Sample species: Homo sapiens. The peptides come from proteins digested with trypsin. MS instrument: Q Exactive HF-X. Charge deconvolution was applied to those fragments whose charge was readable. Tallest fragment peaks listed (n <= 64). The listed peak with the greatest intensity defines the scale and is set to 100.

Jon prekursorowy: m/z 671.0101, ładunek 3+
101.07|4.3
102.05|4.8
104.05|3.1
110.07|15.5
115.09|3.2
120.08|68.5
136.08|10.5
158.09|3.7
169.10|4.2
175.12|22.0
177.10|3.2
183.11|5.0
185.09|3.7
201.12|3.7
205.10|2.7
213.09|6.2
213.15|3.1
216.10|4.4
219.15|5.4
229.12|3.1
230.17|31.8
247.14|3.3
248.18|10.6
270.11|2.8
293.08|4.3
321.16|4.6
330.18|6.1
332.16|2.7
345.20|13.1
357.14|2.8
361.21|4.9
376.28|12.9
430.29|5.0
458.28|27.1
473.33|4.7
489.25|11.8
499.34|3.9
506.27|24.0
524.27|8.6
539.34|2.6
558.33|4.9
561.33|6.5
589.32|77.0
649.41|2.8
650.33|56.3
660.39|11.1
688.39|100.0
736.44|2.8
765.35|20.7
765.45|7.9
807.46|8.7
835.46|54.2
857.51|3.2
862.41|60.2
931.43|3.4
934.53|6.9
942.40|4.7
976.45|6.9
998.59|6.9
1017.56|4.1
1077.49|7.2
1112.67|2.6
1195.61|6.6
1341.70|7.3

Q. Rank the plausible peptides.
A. {"[TMT6plex]-DLMVFVTNPDGSPAYR": "firm"}

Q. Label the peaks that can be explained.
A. 104.05 is Imm-M, 120.08 is Imm-F, 136.08 is Imm-Y, 158.09 is y1-NH3, 169.10 is internal-PA, 175.12 is y1, 183.11 is internal-VT-H2O, 185.09 is internal-SP, 201.12 is internal-VT, 213.09 is internal-PD, 216.10 is internal-TN, 219.15 is internal-VF-CO, 230.17 is intact tag, 247.14 is internal-VF, 270.11 is internal-PDG, 321.16 is y2-NH3, 332.16 is internal-PAY, 345.20 is b1, 357.14 is internal-PDGS, 430.29 is a2, 458.28 is b2, 489.25 is y4-NH3, 506.27 is y4, 561.33 is a3, 589.32 is b3, 650.33 is y6, 660.39 is a4, 688.39 is b4, 765.35 is y7, 807.46 is a5, 835.46 is b5, 862.41 is y8, 934.53 is b6, 976.45 is y9, 1017.56 is b7-H2O, 1077.49 is y10